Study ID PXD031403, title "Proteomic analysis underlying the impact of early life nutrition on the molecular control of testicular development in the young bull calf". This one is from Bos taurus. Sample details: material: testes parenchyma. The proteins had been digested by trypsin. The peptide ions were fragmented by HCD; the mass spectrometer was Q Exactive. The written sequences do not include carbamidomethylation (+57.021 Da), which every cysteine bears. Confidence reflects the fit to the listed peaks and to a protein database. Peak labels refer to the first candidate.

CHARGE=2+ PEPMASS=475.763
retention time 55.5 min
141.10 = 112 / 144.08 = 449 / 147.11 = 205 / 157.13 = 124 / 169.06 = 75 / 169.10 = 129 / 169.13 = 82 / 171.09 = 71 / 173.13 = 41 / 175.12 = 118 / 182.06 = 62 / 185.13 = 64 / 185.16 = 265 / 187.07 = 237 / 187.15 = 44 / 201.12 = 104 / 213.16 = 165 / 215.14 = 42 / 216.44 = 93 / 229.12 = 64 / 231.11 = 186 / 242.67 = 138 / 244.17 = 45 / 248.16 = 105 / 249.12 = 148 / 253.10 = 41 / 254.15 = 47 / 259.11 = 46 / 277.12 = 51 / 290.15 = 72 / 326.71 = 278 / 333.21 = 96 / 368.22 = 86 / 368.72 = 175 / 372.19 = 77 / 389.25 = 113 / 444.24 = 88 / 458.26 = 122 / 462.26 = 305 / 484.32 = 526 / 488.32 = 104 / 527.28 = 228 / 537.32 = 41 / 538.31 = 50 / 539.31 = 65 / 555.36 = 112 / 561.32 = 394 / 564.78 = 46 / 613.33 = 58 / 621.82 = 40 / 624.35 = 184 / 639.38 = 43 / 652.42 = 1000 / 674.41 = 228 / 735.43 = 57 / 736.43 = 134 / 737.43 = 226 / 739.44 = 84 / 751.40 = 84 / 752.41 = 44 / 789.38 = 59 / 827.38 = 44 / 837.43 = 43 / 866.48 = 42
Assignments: 561.32 [y5], 462.26 [y4], 674.41 [y6], 147.11 [y1], 249.12 [a2], 333.21 [y3], 444.24 [y4-H2O], 372.19 [b3-H2O], 277.12 [b2], 259.11 [b2-H2O]
First choice: EFLVESVK [99%]
Modified residues: none
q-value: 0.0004
Protein: Pinin (PNN, P79122)
Location: 542-549
Protein's organism: Bos taurus
Neutral mass: 949.511 Da